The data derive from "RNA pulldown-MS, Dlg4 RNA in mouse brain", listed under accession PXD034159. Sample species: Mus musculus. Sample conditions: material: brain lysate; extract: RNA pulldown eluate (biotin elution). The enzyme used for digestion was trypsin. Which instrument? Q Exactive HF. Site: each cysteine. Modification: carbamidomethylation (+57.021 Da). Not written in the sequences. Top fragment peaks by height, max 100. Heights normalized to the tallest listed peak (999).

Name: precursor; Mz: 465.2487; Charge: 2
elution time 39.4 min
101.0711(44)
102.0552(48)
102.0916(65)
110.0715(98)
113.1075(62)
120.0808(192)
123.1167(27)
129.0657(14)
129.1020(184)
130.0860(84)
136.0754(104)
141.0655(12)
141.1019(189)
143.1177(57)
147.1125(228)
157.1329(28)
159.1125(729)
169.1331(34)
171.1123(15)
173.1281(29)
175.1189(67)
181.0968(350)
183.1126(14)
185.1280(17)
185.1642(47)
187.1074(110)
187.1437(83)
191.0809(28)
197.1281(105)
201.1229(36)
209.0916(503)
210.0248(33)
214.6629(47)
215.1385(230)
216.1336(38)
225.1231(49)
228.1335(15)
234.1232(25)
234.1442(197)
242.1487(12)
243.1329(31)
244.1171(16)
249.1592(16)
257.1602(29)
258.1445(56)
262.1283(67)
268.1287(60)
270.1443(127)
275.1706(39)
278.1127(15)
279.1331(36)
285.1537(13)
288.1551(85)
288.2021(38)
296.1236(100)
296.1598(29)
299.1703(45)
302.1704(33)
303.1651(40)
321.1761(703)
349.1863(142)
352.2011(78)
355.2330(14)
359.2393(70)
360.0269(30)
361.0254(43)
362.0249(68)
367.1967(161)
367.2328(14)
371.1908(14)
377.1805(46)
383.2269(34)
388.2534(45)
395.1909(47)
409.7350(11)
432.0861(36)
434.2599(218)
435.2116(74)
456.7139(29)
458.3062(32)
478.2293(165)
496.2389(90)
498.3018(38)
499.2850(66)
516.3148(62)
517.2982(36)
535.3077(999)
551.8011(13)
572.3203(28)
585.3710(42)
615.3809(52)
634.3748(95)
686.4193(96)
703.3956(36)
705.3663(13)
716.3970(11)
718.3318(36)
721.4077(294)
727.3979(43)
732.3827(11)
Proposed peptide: (pyro)-QPSVTISSK
ID confidence: 0.99
Chemical formula: C40H68N10O15
Calculated monoisotopic mass: 928.4866 Da
Precursor error: -4.0 ppm
Matched intensity: 69%
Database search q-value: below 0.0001
Stretches of unproven order: none
Fragment annotation:
- 147.1125: y1+ +K
- 234.1442: y2+ +S
- 321.1761: y3+ +S
- 434.2599: y4+ +I
- 535.3077: y5+ +T
- 634.3748: y6+ +V
- 721.4077: y7+ +S
- 409.7350: y8++ +P
- 209.0916: b2+ +(pyro)-QP
- 296.1236: b3+ +S
- 395.1909: b4+ +V
- 496.2389: b5+ +T
- 129.1020: y1-H2O+
- 130.0860: y1-NH3+
- 216.1336: y2-H2O+
- 303.1651: y3-H2O+
- 517.2982: y5-H2O+
- 703.3956: y7-H2O+
- 352.2011: y7-H2O++
- 191.0809: b2-H2O+
- 278.1127: b3-H2O+
- 377.1805: b4-H2O+
- 478.2293: b5-H2O+
- 181.0968: a2+
- 268.1287: a3+
- 367.1967: a4+
- 159.1125: int SV-CO
- 173.1281: int VT-CO
- 183.1126: int VT-H2O
- 187.1074: int SV
- 187.1437: int TI-CO
- 197.1281: int TI-H2O
- 201.1229: int VT
- 215.1385: int TI
- 270.1443: int SVT-H2O
- 288.1551: int SVT
- 302.1704: int TIS
- 101.0711: immonium Q